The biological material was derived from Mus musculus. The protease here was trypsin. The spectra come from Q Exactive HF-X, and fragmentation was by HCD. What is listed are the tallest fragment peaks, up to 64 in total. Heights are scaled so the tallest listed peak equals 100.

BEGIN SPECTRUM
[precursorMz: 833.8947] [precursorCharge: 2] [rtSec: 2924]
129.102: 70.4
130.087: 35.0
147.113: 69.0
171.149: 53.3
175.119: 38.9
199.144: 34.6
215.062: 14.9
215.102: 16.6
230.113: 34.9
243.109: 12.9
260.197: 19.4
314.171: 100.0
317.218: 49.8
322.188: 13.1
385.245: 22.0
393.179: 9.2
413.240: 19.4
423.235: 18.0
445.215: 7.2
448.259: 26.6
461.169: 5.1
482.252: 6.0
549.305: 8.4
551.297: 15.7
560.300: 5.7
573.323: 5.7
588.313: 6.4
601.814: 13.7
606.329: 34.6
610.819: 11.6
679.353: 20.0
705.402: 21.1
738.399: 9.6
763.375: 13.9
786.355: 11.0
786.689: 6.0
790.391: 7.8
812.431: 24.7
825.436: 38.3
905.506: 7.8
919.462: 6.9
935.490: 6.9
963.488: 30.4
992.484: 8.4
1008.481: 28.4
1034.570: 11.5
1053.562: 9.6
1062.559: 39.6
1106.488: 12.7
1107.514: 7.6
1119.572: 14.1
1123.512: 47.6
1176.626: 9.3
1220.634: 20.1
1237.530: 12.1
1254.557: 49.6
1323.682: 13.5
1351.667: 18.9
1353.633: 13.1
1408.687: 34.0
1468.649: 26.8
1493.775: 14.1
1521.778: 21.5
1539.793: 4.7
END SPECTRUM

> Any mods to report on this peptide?
No.

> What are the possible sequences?
VVDVMDNSQQQTFR
Assignment confidence: very high, 99%
Not ruled out: none found

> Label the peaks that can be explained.
mz,ion
171.149,a2
175.119,y1
199.144,b2
314.171,b3
322.188,y2
385.245,a4
413.240,b4
423.235,y3
445.215,internal VDVM
461.169,internal DVMD
551.297,y4
679.353,y5
790.391,y6-17
1008.481,y8
1106.488,y9-17
1123.512,y9
1237.530,y10-17
1254.557,y10
1353.633,y11
1468.649,y12
Likely interfering peptide: TQYVRDTVVGTMGLK, 2+, precursor 834.44. Ions: y1 147.113, b2 230.113, y2 260.197, y3 317.218, b3 393.179, y4 448.259, y5 549.305, y6 606.329, y7 705.402, b6 763.375, b8 963.488, b9 1062.559, b11 1220.634, b12 1351.667, b13 1408.687, b14 1521.778